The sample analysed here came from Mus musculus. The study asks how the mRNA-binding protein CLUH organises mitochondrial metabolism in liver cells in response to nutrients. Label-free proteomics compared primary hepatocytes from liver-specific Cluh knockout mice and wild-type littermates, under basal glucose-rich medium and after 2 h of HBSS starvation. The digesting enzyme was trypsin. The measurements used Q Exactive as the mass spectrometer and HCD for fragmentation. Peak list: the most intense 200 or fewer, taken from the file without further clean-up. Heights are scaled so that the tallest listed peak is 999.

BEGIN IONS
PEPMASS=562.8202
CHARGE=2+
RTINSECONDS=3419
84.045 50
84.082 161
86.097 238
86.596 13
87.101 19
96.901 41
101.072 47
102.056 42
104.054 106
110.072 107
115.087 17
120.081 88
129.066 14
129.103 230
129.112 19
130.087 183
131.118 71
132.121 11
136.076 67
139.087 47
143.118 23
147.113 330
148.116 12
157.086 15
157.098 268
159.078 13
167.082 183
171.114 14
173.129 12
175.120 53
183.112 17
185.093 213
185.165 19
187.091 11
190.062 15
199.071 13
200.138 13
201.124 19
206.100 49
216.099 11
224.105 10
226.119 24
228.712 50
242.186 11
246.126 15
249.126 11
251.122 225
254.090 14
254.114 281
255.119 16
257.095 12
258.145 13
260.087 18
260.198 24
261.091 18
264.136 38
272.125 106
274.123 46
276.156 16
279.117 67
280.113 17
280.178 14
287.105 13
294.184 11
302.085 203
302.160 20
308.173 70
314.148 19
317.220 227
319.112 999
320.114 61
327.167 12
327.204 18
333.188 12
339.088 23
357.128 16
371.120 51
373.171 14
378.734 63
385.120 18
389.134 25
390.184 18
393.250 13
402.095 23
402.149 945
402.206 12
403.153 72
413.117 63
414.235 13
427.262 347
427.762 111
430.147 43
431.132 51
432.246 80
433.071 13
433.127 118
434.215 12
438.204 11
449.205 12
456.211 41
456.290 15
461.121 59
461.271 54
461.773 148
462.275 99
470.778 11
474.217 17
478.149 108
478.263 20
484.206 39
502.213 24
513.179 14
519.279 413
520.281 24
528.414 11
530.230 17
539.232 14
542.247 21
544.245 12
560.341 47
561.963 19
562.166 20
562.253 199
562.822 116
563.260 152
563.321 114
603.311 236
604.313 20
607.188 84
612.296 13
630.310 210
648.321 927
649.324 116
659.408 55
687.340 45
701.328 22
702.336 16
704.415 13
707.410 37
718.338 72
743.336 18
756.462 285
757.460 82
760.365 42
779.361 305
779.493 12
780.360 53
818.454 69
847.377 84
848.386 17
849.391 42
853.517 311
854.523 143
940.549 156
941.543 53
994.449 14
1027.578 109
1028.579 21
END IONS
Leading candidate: PSSPPVVNTVK 99%
Mods: none
Intensity explained: 32%
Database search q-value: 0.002
Taxon: Mus musculus
Peptide ends: one end was not made by the enzyme
Labelled peaks:
- imm(K-NH3), 84.08
- y1-H2O, 129.10
- y1-NH3, 130.09
- y1, 147.11
- y1+i, 148.12
- a2, 157.10
- b2-H2O, 167.08
- b2, 185.09
- b3-H2O, 254.11
- b3-H2O+i, 255.12
- b3, 272.13
- internal PPV, 294.18
- y7^2, 378.73
- internal PPVV, 393.25
- internal VVNT, 414.24
- y8^2, 427.26
- y8^2+i, 427.76
- y4, 461.27
- y9-H2O^2, 461.77
- y9-H2O^2+i, 462.28
- y9^2, 470.78
- y5, 560.34
- p^2, 562.82
- p^2+i, 563.32
- y6, 659.41
- y7, 756.46
- y7+i, 757.46
- y8, 853.52
- y8+i, 854.52
- y9, 940.55
- y10, 1027.58
- y10+i, 1028.58